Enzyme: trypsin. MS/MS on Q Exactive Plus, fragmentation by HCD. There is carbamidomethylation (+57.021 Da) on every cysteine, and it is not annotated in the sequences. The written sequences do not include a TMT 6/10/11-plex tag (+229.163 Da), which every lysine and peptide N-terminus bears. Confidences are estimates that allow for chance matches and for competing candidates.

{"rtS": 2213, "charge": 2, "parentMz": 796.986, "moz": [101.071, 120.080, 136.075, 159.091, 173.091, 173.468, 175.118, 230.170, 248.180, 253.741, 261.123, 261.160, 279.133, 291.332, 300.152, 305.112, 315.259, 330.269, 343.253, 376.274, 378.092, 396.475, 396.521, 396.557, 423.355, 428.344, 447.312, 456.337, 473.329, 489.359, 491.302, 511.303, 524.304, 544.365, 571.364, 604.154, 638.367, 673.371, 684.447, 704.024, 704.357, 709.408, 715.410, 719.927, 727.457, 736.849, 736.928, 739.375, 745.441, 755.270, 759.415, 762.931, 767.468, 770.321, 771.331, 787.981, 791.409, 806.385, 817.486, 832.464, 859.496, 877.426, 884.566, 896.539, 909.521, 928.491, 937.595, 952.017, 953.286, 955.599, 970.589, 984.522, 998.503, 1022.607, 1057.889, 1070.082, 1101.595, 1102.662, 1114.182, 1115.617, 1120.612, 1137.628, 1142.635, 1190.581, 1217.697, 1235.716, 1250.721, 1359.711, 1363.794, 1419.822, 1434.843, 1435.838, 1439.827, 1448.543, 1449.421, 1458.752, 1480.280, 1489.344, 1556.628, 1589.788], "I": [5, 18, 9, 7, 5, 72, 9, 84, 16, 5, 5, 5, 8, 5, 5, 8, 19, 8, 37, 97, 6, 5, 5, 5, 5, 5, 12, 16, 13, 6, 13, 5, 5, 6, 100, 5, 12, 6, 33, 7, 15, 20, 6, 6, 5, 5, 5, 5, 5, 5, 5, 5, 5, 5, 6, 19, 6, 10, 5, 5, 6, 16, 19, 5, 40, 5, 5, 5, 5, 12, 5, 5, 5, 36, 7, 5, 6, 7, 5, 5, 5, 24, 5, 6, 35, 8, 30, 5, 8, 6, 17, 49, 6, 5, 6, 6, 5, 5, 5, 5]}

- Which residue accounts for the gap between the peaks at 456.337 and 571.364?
  Spacing 115.027 -> aspartate (D), residue mass 115.027.

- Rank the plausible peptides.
  LLDILSAFDK (almost certain, 99%)

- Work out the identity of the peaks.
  {"imm(F)": 120.080, "tag ion": 230.170, "a(1)+": 315.259, "b(1)+": 343.253, "y(1)+": 376.274, "a(2)+": 428.344, "b(2)+": 456.337, "y(2)+": 491.302, "b(3)+": 571.364, "y(3)+": 638.367, "b(4)+": 684.447, "y(4)+": 709.408, "precursor-H2O++": 787.981, "b(6)+": 884.566, "y(6)+": 909.521, "b(7)-H2O+": 937.595, "b(7)+": 955.599, "y(7)+": 1022.607, "b(8)+": 1102.662, "y(8)-NH3+": 1120.612, "y(8)+": 1137.628, "b(9)+": 1217.697, "y(9)+": 1250.721}

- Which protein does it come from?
  Small ribosomal subunit protein uS10m (CTHT_0022500, G0S4E2, Chaetomium thermophilum), residues 620 to 629.